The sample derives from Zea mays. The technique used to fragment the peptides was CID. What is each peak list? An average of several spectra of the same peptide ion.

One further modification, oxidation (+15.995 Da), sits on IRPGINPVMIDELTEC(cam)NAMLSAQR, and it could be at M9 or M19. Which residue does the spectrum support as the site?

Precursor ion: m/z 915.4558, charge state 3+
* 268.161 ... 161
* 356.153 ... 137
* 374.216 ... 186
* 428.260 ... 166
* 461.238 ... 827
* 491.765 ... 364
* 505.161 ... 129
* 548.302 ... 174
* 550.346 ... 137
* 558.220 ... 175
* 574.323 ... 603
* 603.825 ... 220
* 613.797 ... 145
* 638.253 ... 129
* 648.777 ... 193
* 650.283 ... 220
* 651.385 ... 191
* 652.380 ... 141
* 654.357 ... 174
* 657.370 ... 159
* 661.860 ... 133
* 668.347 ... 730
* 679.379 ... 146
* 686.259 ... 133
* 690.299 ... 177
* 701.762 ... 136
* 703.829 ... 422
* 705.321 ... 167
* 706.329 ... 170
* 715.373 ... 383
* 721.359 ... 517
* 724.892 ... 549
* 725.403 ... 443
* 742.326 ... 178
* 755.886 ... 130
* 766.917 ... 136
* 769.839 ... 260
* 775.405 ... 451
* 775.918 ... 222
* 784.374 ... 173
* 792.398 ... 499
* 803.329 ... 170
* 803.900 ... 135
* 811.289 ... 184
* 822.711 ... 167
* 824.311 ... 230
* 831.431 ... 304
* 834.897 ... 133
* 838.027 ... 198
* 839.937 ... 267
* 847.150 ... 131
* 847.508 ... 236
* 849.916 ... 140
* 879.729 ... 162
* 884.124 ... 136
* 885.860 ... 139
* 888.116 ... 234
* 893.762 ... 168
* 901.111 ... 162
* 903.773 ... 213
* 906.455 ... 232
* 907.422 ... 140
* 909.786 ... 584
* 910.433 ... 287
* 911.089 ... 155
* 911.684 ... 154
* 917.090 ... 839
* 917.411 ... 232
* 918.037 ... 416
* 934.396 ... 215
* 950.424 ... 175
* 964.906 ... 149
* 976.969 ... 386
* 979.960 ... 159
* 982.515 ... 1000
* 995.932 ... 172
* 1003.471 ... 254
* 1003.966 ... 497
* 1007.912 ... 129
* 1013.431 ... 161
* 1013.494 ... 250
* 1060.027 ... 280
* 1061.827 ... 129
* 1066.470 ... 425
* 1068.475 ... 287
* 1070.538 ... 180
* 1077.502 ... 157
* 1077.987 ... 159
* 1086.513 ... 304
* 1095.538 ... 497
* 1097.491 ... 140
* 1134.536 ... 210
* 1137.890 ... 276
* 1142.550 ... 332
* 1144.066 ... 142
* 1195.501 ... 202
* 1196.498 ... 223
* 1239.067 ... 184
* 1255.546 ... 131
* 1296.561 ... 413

The location is M19: IRPGINPVMIDELTEC(cam)NAM(ox)LSAQR. Modification at M19 explains b12^2 at 668.347, y6 at 721.359 and b13^2 at 724.892; modification at M9 does not.

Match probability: 99%
Labelled peaks: y4 (461.24), b12^2 (668.35), y5 (574.32), precursor-17^3 (909.79), b13^2 (724.89), y6 (721.36), y7 (792.40), b18-17^2 (1003.97), b14^2 (775.41), b13^2 13C (725.40), y9 (1066.47), y11 (1296.56), b17^2 (976.97), b20^2 (1142.55), b15-17^2 (831.43), b15^2 (839.94), y13^2 (769.84), b18-18^2 (1003.47), b8 (847.51), y8 (906.46), y10 13C (1196.50), b14^2 13C (775.92), b11^2 (603.83), y10 (1195.50), y11^2 (648.78), b6 (651.39), y3 (374.22), y12^2 (705.32), int(PGI) (268.16), y6-64 (657.37), b19-17^2 13C (1077.99), b19-17^2 (1077.50), b6 13C (652.38), b14-17^2 (766.92), int(TEC(cam)N) (505.16)